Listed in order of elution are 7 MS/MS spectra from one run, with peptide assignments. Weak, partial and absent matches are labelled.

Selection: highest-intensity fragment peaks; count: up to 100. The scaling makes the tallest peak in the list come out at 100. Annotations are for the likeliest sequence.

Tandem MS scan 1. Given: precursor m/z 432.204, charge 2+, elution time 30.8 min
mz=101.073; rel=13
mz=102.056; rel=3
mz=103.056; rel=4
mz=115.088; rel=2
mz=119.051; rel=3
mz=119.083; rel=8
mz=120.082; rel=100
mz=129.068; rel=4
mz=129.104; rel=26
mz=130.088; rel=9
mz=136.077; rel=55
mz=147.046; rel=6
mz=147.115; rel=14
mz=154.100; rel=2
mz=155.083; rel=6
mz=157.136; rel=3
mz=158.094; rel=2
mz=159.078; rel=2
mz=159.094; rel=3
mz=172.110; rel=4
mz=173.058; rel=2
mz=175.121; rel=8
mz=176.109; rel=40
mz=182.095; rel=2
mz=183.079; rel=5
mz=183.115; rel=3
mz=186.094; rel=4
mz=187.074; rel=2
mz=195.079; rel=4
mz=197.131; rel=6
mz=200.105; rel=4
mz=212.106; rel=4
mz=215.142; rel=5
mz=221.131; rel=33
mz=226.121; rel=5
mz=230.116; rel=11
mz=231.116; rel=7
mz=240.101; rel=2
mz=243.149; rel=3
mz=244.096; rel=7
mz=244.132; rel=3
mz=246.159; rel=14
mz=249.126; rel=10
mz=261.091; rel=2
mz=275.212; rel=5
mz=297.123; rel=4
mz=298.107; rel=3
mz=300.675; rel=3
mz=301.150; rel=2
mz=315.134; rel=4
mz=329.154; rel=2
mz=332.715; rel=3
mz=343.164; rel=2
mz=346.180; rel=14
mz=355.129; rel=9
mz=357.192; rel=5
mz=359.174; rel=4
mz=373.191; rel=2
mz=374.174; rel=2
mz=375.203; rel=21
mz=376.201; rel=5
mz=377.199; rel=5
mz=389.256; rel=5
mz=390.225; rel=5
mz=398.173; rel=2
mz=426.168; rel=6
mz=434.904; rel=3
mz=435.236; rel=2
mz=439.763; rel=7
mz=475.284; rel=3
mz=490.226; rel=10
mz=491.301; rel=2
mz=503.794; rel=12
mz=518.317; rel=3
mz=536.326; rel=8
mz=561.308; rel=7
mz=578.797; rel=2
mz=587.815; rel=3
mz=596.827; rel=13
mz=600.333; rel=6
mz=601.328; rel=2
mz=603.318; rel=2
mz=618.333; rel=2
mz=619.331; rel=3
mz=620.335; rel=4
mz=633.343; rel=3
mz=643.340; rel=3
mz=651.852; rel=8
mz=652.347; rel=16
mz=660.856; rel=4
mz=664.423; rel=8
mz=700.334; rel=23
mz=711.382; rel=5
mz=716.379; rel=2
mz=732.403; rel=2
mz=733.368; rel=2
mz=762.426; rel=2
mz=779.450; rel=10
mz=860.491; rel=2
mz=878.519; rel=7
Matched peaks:
ion	m/z
Imm-Y	136.077
y6	700.334
y3	375.203
y2	246.159
a3	346.180
y1	175.121
y3-H2O	357.192
Imm-E	102.056
y1-NH3	158.094
b2	261.091
b3	374.174
y5	603.318
ID: YN(-nh3)IDEAR (prob. 0.75); other (prob. 0.25)

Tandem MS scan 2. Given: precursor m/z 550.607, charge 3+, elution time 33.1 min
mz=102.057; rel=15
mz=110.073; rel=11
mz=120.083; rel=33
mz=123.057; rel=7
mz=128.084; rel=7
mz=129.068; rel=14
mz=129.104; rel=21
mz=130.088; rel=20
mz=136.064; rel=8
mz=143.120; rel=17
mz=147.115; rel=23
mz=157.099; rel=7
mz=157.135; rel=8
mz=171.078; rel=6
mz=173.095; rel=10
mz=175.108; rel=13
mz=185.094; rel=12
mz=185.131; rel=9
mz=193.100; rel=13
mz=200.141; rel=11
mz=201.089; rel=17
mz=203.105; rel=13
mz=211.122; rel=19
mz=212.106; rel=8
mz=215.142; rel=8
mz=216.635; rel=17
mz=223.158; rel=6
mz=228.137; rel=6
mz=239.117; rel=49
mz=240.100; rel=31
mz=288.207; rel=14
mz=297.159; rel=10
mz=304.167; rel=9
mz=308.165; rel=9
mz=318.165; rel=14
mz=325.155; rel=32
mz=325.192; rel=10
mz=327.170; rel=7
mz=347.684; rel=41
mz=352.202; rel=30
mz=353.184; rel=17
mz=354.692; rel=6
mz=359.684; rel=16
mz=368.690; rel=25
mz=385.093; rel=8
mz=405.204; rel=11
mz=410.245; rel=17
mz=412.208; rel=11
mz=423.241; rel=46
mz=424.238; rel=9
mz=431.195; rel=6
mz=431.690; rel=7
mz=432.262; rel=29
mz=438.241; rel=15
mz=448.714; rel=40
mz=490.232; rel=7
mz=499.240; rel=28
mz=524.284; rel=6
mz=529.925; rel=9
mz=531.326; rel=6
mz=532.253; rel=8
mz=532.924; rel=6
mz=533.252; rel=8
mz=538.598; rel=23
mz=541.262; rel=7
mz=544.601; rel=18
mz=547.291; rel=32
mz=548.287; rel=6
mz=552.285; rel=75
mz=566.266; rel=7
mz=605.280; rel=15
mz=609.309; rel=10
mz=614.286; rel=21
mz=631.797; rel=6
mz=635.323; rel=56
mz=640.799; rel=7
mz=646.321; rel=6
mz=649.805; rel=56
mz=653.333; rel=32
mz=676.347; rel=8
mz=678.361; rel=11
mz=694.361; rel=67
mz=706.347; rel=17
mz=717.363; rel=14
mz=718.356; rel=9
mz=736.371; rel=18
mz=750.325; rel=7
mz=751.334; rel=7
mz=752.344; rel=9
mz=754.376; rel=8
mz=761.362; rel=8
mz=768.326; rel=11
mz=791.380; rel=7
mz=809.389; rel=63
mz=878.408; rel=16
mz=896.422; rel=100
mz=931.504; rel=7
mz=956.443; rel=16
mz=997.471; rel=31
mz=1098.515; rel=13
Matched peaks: none made
ID: no confident match

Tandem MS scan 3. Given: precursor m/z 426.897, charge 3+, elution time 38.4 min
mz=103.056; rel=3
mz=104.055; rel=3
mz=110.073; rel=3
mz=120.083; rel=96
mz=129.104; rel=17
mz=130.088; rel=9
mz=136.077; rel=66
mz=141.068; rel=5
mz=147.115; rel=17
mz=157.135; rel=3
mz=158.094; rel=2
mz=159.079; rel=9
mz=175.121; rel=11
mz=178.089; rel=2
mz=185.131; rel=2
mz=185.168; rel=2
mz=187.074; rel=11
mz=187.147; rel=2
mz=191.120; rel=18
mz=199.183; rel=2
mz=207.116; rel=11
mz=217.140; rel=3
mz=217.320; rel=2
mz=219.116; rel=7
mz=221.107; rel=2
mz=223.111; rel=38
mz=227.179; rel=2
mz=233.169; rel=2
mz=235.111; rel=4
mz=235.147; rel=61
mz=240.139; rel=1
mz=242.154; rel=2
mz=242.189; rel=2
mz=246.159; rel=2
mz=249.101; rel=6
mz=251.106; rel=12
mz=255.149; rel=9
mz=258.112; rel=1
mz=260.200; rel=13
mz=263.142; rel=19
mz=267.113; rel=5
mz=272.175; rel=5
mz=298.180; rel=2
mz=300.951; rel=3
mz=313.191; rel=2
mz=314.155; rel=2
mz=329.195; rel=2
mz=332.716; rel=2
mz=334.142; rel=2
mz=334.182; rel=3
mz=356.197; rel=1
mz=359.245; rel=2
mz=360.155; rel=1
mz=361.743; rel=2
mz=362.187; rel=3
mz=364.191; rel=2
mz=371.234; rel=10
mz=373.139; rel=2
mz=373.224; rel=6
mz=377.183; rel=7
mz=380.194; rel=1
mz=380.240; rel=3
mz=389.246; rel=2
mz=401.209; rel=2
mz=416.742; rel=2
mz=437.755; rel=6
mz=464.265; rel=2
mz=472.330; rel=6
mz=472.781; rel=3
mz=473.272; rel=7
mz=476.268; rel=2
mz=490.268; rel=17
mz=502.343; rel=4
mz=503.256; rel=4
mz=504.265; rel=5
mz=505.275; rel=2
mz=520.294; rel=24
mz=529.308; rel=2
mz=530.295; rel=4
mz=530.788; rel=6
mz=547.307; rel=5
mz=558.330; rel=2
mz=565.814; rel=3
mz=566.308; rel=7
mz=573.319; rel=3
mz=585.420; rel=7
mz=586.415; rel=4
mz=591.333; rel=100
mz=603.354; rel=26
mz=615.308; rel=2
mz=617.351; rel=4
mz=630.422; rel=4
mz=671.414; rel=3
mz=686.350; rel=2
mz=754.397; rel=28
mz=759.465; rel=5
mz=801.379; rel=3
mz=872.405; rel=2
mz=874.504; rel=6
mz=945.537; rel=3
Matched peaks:
ion	m/z
Imm-F	120.083
a2	191.120
y1-H2O	129.104
y1	147.115
y2	260.200
y3-H2O	371.234
y1-NH3	130.088
y10^2+	566.308
y8^2+	473.272
b2	219.116
y9^2+	530.788
y7^2+	437.755
y7	874.504
y6	759.465
y5	630.422
y6^2+	380.240
y8	945.537
y3	389.246
y8-H2O^2+	464.265
b3	334.142
internal ADAN(deam)	373.139
y2-H2O	242.189
internal ADA	258.112
ID: FADAN(deam)EKLEIK (prob. 0.99)
Chemical formula: C57H91N13O20 | Backbone bonds with an ion: 9 of 10

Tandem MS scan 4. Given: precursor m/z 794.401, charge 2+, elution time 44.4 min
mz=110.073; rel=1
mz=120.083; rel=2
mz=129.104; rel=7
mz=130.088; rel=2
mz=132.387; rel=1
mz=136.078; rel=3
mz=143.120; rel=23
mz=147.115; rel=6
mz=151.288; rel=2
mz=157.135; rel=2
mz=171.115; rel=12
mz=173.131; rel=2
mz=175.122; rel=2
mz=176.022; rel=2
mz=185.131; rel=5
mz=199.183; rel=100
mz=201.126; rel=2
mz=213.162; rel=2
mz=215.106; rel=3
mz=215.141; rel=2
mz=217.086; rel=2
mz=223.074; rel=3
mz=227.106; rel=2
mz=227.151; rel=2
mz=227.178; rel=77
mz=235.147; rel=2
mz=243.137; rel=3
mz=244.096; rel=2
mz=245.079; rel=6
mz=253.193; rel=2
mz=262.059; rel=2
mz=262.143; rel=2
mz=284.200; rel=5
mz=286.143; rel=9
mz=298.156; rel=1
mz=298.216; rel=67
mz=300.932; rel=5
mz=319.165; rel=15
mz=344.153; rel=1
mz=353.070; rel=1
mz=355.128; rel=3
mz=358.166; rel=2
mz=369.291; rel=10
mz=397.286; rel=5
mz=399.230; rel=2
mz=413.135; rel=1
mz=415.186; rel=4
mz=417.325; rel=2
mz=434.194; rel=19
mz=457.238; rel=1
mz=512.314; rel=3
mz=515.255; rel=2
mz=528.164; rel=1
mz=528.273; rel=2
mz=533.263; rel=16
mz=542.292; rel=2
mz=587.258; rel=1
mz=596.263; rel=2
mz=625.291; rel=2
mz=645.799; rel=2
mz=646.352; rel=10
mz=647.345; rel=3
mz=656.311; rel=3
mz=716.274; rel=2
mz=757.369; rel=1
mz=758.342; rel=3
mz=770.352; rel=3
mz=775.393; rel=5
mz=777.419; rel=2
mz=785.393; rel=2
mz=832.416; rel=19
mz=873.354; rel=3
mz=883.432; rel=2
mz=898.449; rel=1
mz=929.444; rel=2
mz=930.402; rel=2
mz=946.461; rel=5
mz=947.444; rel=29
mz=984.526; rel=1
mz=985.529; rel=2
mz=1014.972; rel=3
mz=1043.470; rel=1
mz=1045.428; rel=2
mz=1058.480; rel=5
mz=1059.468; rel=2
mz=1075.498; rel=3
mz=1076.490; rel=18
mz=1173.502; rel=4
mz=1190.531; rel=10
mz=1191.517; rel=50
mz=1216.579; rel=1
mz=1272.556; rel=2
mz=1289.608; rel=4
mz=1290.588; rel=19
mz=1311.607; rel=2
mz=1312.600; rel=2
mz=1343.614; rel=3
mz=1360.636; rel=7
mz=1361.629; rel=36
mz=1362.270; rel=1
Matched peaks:
ion	m/z
a2	199.183
b2	227.178
b3	298.216
y11	1191.517
y13	1361.629
y9	947.444
internal AV-CO	143.120
y12	1290.588
y4	434.194
y8	832.416
y10	1076.490
y5	533.263
y3	319.165
internal AV	171.115
a4	369.291
y6	646.352
internal AVD	286.143
y1-H2O	129.104
y1	147.115
internal DE	245.079
y10-H2O	1058.480
y7	775.393
b4	397.286
internal IA	185.131
internal IAV	284.200
y11-H2O	1173.502
internal AVDE	415.186
internal EI	243.137
b5	512.314
y13-H2O	1343.614
internal VD	215.106
internal EI-CO	215.141
internal IA-CO	157.135
y10-NH3	1059.468
internal IAVD	399.230
internal DE-CO	217.086
internal IV	213.162
y5-H2O	515.255
precursor-H2O^2+	785.393
y12^2+	645.799
y1-NH3	130.088
y11^2+	596.263
y2	262.143
y11-H2O^2+	587.258
internal EIVD	457.238
internal VDE	344.153
ID: LIAVDEN(deam)GEIVDGDK (prob. 0.98)
Chemical formula: C67H110N16O28 | Backbone bonds with an ion: 13 of 14

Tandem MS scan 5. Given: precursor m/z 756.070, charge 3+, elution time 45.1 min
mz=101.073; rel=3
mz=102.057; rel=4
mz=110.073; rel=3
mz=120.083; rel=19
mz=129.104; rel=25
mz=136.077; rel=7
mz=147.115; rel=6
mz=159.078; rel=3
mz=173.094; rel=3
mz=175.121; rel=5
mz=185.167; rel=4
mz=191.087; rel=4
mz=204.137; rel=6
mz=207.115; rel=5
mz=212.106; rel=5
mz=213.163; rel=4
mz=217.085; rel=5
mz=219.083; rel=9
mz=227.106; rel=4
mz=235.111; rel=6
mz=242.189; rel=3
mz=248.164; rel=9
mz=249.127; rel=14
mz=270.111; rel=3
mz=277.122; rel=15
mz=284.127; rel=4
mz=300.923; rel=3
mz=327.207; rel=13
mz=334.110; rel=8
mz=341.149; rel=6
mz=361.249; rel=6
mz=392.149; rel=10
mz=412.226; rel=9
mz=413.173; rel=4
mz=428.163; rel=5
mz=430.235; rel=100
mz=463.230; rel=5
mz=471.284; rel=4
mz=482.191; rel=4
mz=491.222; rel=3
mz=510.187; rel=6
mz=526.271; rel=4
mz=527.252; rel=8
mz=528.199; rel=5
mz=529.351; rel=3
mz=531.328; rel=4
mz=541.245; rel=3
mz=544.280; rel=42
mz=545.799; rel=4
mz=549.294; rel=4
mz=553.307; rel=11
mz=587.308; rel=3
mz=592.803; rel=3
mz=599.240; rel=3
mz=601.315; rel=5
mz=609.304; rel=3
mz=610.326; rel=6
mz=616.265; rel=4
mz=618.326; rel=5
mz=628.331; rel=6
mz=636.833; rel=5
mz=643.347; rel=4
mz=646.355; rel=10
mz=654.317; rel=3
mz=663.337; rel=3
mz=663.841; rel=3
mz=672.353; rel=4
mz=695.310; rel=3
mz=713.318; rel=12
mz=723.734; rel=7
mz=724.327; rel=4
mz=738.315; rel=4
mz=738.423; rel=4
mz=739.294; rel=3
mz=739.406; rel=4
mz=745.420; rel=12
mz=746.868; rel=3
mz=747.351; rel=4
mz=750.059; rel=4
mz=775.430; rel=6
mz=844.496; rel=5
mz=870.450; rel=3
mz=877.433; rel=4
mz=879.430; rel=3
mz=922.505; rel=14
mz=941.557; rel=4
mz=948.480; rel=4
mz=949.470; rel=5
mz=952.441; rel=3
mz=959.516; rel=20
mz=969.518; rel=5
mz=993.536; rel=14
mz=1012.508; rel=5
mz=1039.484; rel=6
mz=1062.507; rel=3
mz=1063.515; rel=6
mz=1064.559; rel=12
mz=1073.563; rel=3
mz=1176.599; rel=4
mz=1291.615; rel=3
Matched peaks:
ion	m/z
y1-H2O	129.104
Imm-F	120.083
y8	922.505
y9	993.536
y2	248.164
y1	147.115
y7	775.430
y3	361.249
b12^2+	636.833
y19^2+	1012.508
b11^2+	601.315
precursor-NH3^3+	750.059
Imm-E	102.057
b13^2+	672.353
b13-NH3^2+	663.841
Imm-Q	101.073
b11-NH3^2+	592.803
b2	242.189
b5	587.308
b10	1073.563
ID: KLTEDKAESAQAAFEDAVITK via the M+1 peak (prob. 0.99)
Chemical formula: C98H161N25O36 | Backbone bonds with an ion: 10 of 20 | Protein's organism: Leuconostoc gasicomitatum

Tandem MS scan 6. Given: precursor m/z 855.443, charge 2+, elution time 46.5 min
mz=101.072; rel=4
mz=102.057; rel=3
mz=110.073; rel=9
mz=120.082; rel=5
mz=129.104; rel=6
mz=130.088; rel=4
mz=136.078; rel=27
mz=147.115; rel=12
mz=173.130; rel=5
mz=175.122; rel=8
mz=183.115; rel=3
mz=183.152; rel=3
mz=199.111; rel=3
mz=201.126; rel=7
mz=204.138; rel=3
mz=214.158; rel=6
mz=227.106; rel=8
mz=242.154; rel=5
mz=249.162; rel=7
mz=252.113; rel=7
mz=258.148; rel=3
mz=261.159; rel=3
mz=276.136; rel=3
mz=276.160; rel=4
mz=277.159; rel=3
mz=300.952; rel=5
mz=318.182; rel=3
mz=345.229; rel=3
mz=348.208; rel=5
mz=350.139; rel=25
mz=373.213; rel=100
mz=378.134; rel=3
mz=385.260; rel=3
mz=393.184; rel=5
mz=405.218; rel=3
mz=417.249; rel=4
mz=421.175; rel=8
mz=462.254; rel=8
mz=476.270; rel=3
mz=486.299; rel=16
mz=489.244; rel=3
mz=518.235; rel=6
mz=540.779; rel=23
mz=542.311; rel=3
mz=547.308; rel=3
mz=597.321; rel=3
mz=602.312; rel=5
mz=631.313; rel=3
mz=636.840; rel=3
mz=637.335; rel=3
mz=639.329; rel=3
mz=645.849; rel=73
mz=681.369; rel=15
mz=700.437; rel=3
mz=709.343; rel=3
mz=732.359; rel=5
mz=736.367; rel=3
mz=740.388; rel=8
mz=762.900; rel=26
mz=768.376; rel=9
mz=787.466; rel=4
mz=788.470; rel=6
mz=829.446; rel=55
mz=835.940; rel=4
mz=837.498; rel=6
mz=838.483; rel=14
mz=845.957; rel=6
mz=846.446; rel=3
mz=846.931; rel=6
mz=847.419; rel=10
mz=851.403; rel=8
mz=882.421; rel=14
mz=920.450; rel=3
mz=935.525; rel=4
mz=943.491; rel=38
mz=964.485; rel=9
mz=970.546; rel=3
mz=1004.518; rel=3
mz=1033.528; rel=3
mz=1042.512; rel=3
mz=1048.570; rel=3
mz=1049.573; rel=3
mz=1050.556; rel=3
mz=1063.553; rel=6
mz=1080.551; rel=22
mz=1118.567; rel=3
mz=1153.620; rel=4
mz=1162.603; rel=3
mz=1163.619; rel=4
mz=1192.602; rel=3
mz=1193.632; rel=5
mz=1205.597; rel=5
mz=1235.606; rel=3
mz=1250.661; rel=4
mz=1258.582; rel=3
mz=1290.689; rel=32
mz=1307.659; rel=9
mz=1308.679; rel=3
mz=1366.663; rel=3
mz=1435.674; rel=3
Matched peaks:
ion	m/z
y3	373.213
internal N(deam)FS	350.139
y4	486.299
y1	147.115
y12	1307.659
b2	201.126
y1-H2O	129.104
y7 isotope	788.470
Imm-F	120.082
a2	173.130
y1-NH3	130.088
y10	1163.619
y7	787.466
y2	276.160
y2-H2O	258.148
y9	1049.573
y6	700.437
b2-H2O	183.115
Imm-E	102.057
ID: LSSNGSNN(deam)FSTIIPEK via the M+1 peak (prob. 0.45); LSSNGSN(deam)NFSTIIPEK via the M+1 peak (prob. 0.40)

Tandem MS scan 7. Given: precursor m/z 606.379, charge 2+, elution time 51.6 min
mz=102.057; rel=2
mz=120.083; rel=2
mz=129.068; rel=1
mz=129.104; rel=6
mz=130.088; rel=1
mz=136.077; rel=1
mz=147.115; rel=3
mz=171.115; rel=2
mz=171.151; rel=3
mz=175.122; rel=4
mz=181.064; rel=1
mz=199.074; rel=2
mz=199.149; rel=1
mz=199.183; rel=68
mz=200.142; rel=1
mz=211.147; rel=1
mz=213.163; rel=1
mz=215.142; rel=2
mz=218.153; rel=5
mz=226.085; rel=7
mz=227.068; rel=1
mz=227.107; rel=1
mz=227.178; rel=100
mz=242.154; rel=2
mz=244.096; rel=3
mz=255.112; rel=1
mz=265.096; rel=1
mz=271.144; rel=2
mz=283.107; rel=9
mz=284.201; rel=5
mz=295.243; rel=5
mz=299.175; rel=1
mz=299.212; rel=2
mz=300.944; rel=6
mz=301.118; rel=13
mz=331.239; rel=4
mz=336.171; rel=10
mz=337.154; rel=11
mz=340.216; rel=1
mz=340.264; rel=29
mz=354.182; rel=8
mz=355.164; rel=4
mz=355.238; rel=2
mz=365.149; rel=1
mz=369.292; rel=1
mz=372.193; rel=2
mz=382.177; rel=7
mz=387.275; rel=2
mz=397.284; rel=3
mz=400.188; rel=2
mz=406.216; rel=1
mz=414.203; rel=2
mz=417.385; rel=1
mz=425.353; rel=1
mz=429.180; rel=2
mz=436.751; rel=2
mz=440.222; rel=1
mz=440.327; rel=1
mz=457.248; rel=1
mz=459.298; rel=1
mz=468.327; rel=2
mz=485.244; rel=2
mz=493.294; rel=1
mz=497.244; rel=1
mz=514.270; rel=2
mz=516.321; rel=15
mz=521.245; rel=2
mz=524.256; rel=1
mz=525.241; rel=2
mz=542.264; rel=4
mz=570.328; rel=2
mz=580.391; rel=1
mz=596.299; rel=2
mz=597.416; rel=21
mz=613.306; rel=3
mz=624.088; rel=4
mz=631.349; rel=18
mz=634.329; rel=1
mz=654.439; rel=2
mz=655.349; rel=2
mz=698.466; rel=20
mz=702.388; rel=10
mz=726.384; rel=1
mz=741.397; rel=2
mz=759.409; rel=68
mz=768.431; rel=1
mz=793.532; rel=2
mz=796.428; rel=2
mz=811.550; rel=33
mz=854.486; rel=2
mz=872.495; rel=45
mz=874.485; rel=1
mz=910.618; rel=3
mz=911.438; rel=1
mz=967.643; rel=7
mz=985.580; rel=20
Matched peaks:
ion	m/z
b2	227.178
y8	759.409
a2	199.183
y9	872.495
b3	340.264
y10	985.580
y6	631.349
y5	516.321
internal N(deam)GQ	301.118
y7	702.388
y1-H2O	129.104
y2	218.153
internal ILG	284.201
y3	331.239
y1	147.115
internal LILG	397.284
internal GAN(deam)	244.096
internal ILGA	355.238
internal N(deam)GQI	414.203
y9^2+	436.751
internal LG	171.115
internal QI	242.154
y1-NH3	130.088
internal GA	129.068
y4	459.298
y2-H2O	200.142
y10^2+	493.294
internal GQI	299.175
ID: LLILGAN(deam)GQIAK (prob. 0.99)
Chemical formula: C55H98N14O16 | Backbone bonds with an ion: 10 of 11

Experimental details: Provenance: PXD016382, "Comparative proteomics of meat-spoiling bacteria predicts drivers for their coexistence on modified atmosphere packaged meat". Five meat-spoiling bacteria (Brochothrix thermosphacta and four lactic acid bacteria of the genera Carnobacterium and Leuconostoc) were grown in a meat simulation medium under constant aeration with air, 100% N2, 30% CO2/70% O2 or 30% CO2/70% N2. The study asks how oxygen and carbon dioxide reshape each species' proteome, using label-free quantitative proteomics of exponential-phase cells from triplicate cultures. Conditions of this sample: material: bacterial cells; medium: meat simulation medium; time: exponential growth phase. Protease: trypsin. Acquired on Q Exactive HF-X with HCD.